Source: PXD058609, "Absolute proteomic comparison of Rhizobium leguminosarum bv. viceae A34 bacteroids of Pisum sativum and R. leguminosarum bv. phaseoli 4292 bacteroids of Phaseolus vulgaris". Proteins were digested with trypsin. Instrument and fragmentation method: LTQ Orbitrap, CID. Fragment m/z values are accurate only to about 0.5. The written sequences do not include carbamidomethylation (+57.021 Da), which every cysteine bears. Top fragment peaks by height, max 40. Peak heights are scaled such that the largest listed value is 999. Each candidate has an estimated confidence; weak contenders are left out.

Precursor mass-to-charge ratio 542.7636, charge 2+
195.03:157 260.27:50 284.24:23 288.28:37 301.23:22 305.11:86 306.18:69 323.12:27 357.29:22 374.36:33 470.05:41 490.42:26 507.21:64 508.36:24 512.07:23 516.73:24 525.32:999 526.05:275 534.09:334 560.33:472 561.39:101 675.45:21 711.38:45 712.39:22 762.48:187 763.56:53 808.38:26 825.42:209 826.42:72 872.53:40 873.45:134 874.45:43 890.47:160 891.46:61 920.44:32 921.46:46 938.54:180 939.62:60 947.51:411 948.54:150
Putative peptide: HGQSDWNLK, 0.99
Calculated mass: 1083.5098 Da | Matched intensity: 88% | Species: Rhizobium leguminosarum
Peaks accounted for:
195.03 → b2
260.27 → y2
305.11 → b3-H2O
323.12 → b3
357.29 → y3-NH3
374.36 → y3
507.21 → b5-H2O
525.32 → b5
534.09 → prec-H2O²⁺
560.33 → y4
561.39 → y4+i
675.45 → y5
711.38 → b6
712.39 → b6+i
762.48 → y6
763.56 → y6+i
808.38 → b7-NH3
825.42 → b7
826.42 → b7+i
872.53 → y7-H2O
873.45 → y7-NH3
874.45 → y7-NH3+i
890.47 → y7
891.46 → y7+i
920.44 → b8-H2O
921.46 → b8-NH3
938.54 → b8
939.62 → b8+i
947.51 → y8
948.54 → y8+i